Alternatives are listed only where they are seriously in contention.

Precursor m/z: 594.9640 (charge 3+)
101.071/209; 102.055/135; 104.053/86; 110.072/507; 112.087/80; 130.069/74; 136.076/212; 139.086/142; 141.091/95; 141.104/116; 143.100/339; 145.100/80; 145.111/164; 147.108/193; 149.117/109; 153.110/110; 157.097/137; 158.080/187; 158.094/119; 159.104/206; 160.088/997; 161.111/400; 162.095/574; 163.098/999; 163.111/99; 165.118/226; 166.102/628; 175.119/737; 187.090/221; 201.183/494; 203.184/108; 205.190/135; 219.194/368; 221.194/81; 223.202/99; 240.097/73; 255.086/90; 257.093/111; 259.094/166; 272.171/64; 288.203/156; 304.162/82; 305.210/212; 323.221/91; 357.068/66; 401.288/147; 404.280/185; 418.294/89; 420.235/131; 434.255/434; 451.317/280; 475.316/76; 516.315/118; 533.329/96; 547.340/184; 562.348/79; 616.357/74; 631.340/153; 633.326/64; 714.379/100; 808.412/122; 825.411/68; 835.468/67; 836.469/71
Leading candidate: (+304.21)-ELSQDQM(+15.99)DDILR
ID confidence: very strong
Runners-up: none in contention
Modifications: an iTRAQ 8-plex tag on the N-terminus and oxidation on M7
Chemical formula: C66[13C]7H123N20[15N]O28S
Mass error: -4.0 ppm
Matched intensity: 22%
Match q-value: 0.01
Organism: Acanthochromis polyacanthus
Measured neutral mass: 1781.870 Da
Fragment assignments: imm. Q = 101.071 | imm. E = 102.055 | imm. M = 104.053 | imm. R-17 = 112.087 | y1-17 = 158.094 | y1 = 175.119 | y2 = 288.203 | intact tag = 305.210 | y3 = 401.288 | b1 = 434.255 | y4 = 516.315 | b2 = 547.340 | b3-18 = 616.357 | y5 = 631.340 | y6-64 = 714.379

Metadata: Species of origin: Acanthochromis polyacanthus. Conditions of this sample: material: whole brain; time: juvenile, 5 weeks old; extract: protein, tryptic peptides, SCX fractionated; mixed channels: control and elevated CO2 (short-term, long-term, inter-generational) for sensitive and tolerant parental phenotypes. enzyme=trypsin. For these measurements the instrument was Q Exactive HF.